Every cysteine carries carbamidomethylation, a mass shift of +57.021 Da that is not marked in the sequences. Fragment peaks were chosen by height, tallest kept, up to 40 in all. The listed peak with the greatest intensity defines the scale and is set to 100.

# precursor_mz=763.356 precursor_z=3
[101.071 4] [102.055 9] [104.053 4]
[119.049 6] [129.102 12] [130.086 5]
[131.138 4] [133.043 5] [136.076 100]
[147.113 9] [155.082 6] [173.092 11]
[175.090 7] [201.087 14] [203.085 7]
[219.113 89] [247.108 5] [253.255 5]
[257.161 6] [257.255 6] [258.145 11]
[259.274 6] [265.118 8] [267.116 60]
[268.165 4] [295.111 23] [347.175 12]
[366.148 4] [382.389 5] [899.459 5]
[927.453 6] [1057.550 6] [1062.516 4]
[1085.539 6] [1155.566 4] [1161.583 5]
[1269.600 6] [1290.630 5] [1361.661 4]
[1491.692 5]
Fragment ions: 147.113: y1, 295.111: b2, 366.148: b3, 129.102: y1-H2O, 130.086: y1-NH3, 257.161: y2-H2O, 258.145: y2-NH3, 173.092: y3-NH3^2+, 267.116: a2, 155.082: internal PG, 175.090: internal MA-CO, 201.087: internal AE, 203.085: internal MA, 268.165: internal PGI, 101.071: imm. Q, 102.055: imm. E, 104.053: imm. M, 136.076: imm. Y
Proposed peptide: YMAEYSSEEARPGIVENSQK (confidence 0.60); else other (confidence 0.40)
Neutral mass: 2287.046 Da

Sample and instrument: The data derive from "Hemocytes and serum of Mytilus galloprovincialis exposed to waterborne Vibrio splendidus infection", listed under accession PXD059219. The biological source of the sample is Mytilus galloprovincialis. Conditions of this sample: run type: fraction series; material: hemocytes; tmt mix: 5 control and 5 Vibrio splendidus infected pools; fraction: high pH fraction 1. Protease for the digest: trypsin. Spectrometer: LTQ Orbitrap Elite.